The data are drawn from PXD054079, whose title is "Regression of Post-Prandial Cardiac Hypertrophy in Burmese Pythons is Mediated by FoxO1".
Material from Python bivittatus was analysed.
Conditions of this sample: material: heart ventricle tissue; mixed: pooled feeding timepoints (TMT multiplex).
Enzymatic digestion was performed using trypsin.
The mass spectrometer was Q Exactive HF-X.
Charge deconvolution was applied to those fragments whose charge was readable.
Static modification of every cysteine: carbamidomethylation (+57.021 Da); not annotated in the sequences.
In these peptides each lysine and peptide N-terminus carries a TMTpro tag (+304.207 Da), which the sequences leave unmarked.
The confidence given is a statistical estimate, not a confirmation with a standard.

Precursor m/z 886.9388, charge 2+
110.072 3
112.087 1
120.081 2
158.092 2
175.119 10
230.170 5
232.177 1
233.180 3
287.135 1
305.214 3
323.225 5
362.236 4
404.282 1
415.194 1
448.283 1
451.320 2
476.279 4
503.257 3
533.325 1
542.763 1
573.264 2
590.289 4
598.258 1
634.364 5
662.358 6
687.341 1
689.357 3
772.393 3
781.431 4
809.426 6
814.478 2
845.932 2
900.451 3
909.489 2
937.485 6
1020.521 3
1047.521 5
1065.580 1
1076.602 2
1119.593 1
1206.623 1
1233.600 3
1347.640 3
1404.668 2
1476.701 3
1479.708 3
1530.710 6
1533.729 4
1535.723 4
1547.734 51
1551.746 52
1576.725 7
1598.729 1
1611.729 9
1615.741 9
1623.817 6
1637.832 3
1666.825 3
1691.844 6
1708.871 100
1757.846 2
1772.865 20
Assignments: 175.119 (y1 +R); 503.257 (y4 +AQE); 590.289 (y5 +S); 689.357 (y6 +V); 362.236 (b1 +G); 476.279 (b2 +N); 662.358 (b3 +W); 809.426 (b4 +F); 937.485 (b5 +Q); 158.092 (y1-NH3); 287.135 (y2-NH3); 415.194 (y3-NH3); 573.264 (y5-NH3); 772.393 (y7-CH4SO); 900.451 (y8-CH4SO); 1047.521 (y9-CH4SO); 1233.600 (y10-CH4SO); 1347.640 (y11-CH4SO); 1020.521 (b6-CH4SO); 1119.593 (b7-CH4SO); 1206.623 (b8-CH4SO); 448.283 (a2); 634.364 (a3); 781.431 (a4); 909.489 (a5); 1772.865 (precursor); 112.087 (imm(R-NH3)); 120.081 (imm(F)); 305.214 (whole tag)
First choice: GNWFQM[Oxidation]VSAQER
How sure: very likely, 90%
Modified residues: oxidation on M6
Formula: C71[13C]7H118N20[15N]2O23S
Theoretical neutral mass: 1771.8636 Da
Matched intensity: 27%
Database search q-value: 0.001
Species: Python bivittatus
Observed mass: 1771.863 Da
Termini: one end was not made by the enzyme
Stretches of unproven order: A9-E11